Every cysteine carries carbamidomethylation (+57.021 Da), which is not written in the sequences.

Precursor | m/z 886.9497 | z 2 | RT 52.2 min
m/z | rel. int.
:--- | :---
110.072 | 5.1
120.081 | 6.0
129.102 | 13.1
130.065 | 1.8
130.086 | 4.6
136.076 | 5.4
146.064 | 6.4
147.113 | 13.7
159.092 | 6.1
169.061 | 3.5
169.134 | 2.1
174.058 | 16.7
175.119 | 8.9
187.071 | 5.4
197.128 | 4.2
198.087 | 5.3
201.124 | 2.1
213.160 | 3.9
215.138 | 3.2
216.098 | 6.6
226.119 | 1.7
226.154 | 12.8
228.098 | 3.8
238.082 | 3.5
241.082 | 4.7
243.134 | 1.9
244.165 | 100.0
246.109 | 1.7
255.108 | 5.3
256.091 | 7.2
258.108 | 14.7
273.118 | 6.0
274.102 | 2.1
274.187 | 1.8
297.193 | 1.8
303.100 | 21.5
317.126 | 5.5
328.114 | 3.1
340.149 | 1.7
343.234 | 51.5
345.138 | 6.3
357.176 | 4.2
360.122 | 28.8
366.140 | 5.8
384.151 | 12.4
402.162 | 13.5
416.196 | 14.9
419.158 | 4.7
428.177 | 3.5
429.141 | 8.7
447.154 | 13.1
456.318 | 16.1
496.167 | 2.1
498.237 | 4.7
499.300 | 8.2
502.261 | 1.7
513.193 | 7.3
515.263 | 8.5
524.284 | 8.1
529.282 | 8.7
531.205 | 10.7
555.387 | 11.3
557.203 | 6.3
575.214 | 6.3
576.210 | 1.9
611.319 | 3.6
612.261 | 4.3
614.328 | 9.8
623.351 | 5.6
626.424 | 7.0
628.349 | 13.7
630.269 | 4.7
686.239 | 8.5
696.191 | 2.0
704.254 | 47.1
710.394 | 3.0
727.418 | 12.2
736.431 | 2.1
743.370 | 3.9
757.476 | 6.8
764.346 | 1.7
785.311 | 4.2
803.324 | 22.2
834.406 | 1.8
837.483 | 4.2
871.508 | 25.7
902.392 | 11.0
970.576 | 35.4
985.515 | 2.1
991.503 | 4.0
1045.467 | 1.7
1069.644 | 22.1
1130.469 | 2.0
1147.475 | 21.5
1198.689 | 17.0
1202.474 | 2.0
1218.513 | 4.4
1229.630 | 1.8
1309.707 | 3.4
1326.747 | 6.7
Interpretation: [Acetyl]-MEGSQEVVNMAVIVPK [99%]
Calculated monoisotopic mass: 1771.8848 Da | Precursor mass error: +0.0 ppm | Share of listed intensity explained: 74% | From protein: WD repeat and FYVE domain-containing protein 2 (WDFY2, Q96P53) | Protein positions: 20-35 | Organism: Homo sapiens | Observed mass: 1771.885 Da | Order not shown by the fragments: N9-M10
Fragment ions: 147.113 y(1) +K | 244.165 y(2) +P | 343.234 y(3) +V | 456.318 y(4) +I | 555.387 y(5) +V | 626.424 y(6) +A | 871.508 y(8) +NM | 970.576 y(9) +V | 1069.644 y(10) +V | 1198.689 y(11) +E | 1326.747 y(12) +Q | 174.058 b(1) +[Acetyl]-M | 303.100 b(2) +E | 360.122 b(3) +G | 447.154 b(4) +S | 575.214 b(5) +Q | 704.254 b(6) +E | 803.324 b(7) +V | 902.392 b(8) +V | 1147.475 b(10) +NM | 1218.513 b(11) +A | 129.102 y(1)-H2O | 130.086 y(1)-NH3 | 226.154 y(2)-H2O | 1309.707 y(12)-NH3 | 429.141 b(4)-H2O | 557.203 b(5)-H2O | 686.239 b(6)-H2O | 785.311 b(7)-H2O | 146.064 a(1) | 419.158 a(4) | 169.061 EG-H2O internal | 169.134 VP-CO internal | 187.071 EG internal | 197.128 VP internal | 198.087 SQ-H2O internal | 213.160 VI internal | 216.098 SQ internal | 255.108 GSQ-H2O internal | 256.091 EGS-H2O internal | 258.108 QE internal | 273.118 GSQ internal | 274.102 EGS internal | 317.126 NMA internal | 345.138 SQE internal | 357.176 QEV internal | 402.162 EGSQ internal | 416.196 VNMA internal

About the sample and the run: Sample source (organism): Homo sapiens. The protease here was trypsin. The technique used to fragment the peptides was HCD.